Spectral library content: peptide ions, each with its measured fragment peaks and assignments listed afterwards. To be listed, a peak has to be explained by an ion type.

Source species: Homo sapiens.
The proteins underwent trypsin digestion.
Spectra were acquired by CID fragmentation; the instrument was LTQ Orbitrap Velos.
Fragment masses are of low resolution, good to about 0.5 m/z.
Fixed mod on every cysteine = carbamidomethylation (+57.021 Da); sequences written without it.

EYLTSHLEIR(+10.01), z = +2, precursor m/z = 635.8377
(265.13,21.33%) "a2"
(293.17,12.22%) "b2"
(298.25,69.43%) "y2"
(339.35,9.37%) "y5++"
(382.92,19.42%) "y6++"
(388.19,10.15%) "b3-H2O"
(427.26,20.74%) "y3"
(433.36,27.17%) "y7++"
(489.96,48.56%) "y8++"
(522.35,9.16%) "y4-H2O"
(540.16,73.05%) "y4"
(541.28,16.42%) "y4 isotope"
(576.30,8.38%) "b5-H2O"
(677.39,70.95%) "y5"
(678.38,23.22%) "y5 isotope"
(713.35,16.59%) "b6-H2O"
(714.38,8.57%) "b6-H2O isotope"
(764.44,92.63%) "y6"
(765.45,32.15%) "y6 isotope"
(826.42,12.29%) "b7-H2O"
(865.45,100.00%) "y7"
(866.45,31.96%) "y7 isotope"
(955.45,39.82%) "b8-H2O"
(956.46,19.08%) "b8-H2O isotope"
(973.41,23.56%) "b8"
(974.47,12.51%) "b8 isotope"
(978.53,27.32%) "y8"
(979.53,12.05%) "y8 isotope"
How sure: 0.99

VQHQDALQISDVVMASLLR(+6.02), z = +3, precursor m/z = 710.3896
(407.37,20.76%) "y3"
(494.30,63.82%) "y4"
(495.24,18.29%) "y4 isotope"
(560.95,8.81%) "b10++"
(565.35,62.30%) "y5"
(566.37,11.08%) "y5 isotope"
(618.49,53.37%) "b11++"
(668.01,39.06%) "b12++"
(678.42,9.82%) "y6-H2O"
(679.32,18.44%) "b6"
(783.09,18.74%) "b14++"
(792.36,20.64%) "b7"
(793.49,8.20%) "b7 isotope"
(795.45,100.00%) "y7"
(796.42,28.42%) "y7 isotope"
(818.60,34.91%) "b15++"
(862.03,22.62%) "b16++"
(894.49,17.90%) "y8"
(918.53,21.52%) "b17++"
(920.40,23.85%) "b8"
(975.07,19.60%) "b18++"
(1009.48,15.67%) "y9"
(1010.49,12.37%) "y9 isotope"
How sure: 0.99

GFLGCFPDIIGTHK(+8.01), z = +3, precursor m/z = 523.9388
(177.05,8.17%) "a2"
(205.06,5.89%) "b2"
(318.19,4.51%) "b3"
(376.30,2.33%) "y3-NH3"
(450.26,5.77%) "y4"
(456.08,24.23%) "y12+++"
(545.28,2.50%) "y5-H2O"
(563.34,3.16%) "y5"
(598.16,13.31%) "y10++"
(626.89,100.00%) "y11++"
(682.50,9.31%) "b6"
(683.52,81.84%) "y12++"
(791.50,1.82%) "y7"
How sure: 0.99

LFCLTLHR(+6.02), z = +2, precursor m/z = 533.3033
(181.05,11.77%) "y1"
(233.16,26.83%) "a2"
(261.21,13.93%) "b2"
(318.24,14.60%) "y2"
(403.31,53.61%) "y6++ or b3-H2O"
(421.22,29.88%) "b3"
(431.31,35.47%) "y3"
(432.28,9.32%) "y3 isotope"
(476.78,58.35%) "y7++"
(645.37,69.73%) "y5"
(646.45,15.41%) "y5 isotope"
(805.43,100.00%) "y6"
(806.39,32.74%) "y6 isotope"
How sure: 0.99